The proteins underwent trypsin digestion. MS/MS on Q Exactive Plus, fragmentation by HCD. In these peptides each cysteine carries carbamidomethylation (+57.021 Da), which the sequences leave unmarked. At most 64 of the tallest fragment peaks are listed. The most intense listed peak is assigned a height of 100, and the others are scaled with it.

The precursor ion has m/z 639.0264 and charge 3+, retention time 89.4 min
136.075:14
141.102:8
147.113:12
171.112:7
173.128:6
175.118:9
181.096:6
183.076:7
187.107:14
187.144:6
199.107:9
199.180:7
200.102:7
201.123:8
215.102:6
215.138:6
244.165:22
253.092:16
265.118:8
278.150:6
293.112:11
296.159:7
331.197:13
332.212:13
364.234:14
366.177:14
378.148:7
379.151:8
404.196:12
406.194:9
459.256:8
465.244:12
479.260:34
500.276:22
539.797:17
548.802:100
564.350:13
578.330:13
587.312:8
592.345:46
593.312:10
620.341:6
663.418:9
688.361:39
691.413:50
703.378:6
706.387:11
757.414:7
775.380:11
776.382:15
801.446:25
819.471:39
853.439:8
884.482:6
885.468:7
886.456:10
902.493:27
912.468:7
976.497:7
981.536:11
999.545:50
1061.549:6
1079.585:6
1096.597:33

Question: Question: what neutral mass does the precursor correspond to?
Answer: Subtract 1.00728 from the m/z and multiply the result by 3: 1914.057 Da.

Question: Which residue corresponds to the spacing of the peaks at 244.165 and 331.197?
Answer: For a gap of 87.032, the match is serine (S), with residue mass 87.032.

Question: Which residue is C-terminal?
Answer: That is lysine (K).

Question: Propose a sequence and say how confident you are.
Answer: LLHDLVQPPTITQQSPK, 99%

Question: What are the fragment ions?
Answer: 147.113 is y1, 171.112 is internal PT-CO, 181.096 is internal PT-H2O, 187.144 is internal TI-CO, 199.107 is internal PT, 199.180 is a2, 215.138 is internal TI, 244.165 is y2, 253.092 is internal HD, 278.150 is internal PPT-H2O, 296.159 is internal PPT, 331.197 is y3, 364.234 is b3, 366.177 is internal LHD, 459.256 is y4, 465.244 is internal HDLV, 479.260 is b4, 500.276 is y9++, 539.797 is y10-H2O++, 548.802 is y10++, 564.350 is a5, 587.312 is y5, 592.345 is b5, 663.418 is a6, 688.361 is y6, 691.413 is b6, 801.446 is y7, 819.471 is b7, 884.482 is y8-H2O, 885.468 is y8-NH3, 902.493 is y8, 981.536 is y9-H2O, 999.545 is y9, 1096.597 is y10